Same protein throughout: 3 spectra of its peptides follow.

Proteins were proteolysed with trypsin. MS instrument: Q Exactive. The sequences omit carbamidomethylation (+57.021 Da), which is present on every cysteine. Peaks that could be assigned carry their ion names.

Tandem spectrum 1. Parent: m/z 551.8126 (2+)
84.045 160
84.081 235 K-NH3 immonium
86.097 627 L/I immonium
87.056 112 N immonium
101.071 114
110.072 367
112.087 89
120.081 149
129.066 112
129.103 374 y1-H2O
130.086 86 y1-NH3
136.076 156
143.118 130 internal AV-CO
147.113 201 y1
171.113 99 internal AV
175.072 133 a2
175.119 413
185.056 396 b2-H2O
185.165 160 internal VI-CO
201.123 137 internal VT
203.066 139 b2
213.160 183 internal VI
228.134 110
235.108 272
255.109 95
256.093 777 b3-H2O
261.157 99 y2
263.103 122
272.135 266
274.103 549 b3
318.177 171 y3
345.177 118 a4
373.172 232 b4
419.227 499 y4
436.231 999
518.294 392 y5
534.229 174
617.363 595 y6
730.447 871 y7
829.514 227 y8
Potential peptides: {"DSAVIVVTGNK": 0.90}

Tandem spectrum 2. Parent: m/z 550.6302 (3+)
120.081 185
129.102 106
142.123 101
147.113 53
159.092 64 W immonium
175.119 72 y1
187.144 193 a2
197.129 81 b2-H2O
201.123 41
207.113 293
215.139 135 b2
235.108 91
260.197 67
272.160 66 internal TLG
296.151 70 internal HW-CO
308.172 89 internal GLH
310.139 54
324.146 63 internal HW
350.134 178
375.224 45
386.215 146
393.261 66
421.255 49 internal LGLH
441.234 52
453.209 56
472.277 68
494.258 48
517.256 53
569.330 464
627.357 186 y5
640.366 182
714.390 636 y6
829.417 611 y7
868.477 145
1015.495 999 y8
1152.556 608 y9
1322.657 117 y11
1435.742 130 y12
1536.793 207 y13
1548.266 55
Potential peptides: {"ITLGLHWDSPQNIR": 0.99}

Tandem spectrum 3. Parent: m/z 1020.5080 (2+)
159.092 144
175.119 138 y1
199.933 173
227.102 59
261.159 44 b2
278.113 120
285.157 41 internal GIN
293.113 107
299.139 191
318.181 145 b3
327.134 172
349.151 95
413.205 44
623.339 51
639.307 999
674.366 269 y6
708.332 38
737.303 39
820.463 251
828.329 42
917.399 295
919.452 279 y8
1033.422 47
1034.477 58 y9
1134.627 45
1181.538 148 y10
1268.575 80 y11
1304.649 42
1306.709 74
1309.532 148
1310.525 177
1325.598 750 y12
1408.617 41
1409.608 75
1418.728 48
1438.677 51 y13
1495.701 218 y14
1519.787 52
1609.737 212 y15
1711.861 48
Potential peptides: {"LFGINGIGSFDNMPGMITR": 0.99}

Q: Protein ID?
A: TonB-dependent receptor (FUT82_15530, A0A0B7H0L8, Treponema phagedenis).

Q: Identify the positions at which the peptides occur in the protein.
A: DSAVIVVTGNK (24-34), LFGINGIGSFDNMPGMITR (179-197), ITLGLHWDSPQNIR (576-589).

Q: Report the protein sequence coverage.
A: Residues covered: 44; residues in the protein: 705; coverage: 6%.